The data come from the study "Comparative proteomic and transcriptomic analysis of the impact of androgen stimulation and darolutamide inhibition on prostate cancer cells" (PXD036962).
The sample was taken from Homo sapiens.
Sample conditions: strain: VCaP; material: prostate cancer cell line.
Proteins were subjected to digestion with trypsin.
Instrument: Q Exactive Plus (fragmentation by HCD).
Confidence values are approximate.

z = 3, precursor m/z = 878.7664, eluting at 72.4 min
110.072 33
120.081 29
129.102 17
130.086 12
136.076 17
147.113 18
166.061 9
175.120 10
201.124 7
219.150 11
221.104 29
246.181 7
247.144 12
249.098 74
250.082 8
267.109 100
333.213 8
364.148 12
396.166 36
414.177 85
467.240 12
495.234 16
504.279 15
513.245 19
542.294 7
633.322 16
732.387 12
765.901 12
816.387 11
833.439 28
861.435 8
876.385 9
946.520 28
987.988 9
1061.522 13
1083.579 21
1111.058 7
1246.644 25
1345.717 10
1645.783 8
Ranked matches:
- EHFVFTDIDGQVYHLTVEGNSVK (secure)
Elemental formula: C119H176N30O38
Calculated monoisotopic mass: 2633.2762 Da
Mass error: +0.5 ppm
Share of listed intensity explained: 88%
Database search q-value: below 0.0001
Protein match: WD repeat-containing protein 11 (WDR11, Q9BZH6)
Precursor neutral mass: 2633.277 Da
Order taken from the database: E1-H2, T6-D7, G10-Q11, G19-N20
Ions assigned: y1 = 147.113, y2 = 246.181, y3 = 333.213, y5 = 504.279, y6 = 633.322, y7 = 732.387, y8 = 833.439, y9 = 946.520, y10 = 1083.579, y10^2 = 542.294, y11 = 1246.644, y12 = 1345.717, y14^2 = 765.901, y18^2 = 987.988, y19^2 = 1061.522, y20^2 = 1111.058, b2 = 267.109, b3 = 414.177, b4 = 513.245, b7 = 876.385, b8^2 = 495.234, y1-H2O = 129.102, y1-NH3 = 130.086, b2-H2O = 249.098, b3-H2O = 396.166, internal TV = 201.124, internal FV-CO = 219.150, internal FV = 247.144, internal FTD = 364.148, imm(H) = 110.072, imm(F) = 120.081, imm(Y) = 136.076